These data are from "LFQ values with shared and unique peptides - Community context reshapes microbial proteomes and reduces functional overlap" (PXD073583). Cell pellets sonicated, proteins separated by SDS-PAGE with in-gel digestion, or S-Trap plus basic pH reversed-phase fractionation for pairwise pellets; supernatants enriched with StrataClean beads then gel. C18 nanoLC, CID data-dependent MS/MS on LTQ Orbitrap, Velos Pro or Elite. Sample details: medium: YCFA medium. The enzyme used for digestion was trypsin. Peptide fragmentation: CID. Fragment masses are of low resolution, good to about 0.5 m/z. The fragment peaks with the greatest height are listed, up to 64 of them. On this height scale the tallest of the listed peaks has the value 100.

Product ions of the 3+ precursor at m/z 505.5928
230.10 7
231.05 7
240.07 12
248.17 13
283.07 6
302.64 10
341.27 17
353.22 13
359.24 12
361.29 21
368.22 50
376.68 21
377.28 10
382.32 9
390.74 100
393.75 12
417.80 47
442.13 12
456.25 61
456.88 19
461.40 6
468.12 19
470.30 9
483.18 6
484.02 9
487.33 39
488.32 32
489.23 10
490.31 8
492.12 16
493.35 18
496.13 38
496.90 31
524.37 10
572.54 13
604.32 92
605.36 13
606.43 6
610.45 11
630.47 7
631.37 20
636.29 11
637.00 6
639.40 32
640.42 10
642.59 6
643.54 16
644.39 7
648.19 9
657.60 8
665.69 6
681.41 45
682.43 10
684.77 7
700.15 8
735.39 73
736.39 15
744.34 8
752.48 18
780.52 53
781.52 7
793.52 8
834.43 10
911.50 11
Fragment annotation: 302.64 y5++, 341.27 b6++, 368.22 y6++, 390.74 b7++, 417.80 y7++, 456.25 b8++, 604.32 y5, 605.36 y5 isotope, 610.45 b5, 636.29 y11++, 681.41 b6, 682.43 b6 isotope, 684.77 b12++, 735.39 y6, 736.39 y6 isotope, 780.52 b7, 781.52 b7 isotope, 834.43 y7, 911.50 b8
Candidate: DQRPIAVMVDNEK - 99%
Mods: none; Molecular formula: C63H107N19O22S; Calculated mass: 1513.7559 Da; Error: +0.5 ppm; Intensity explained: 51%; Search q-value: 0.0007; Protein match: DUF3048 domain-containing protein (SAMN02745229_01244, A0A1M5X2G3); Location: 89-101; Taxon: Butyrivibrio fibrisolvens; Precursor neutral mass: 1513.757 Da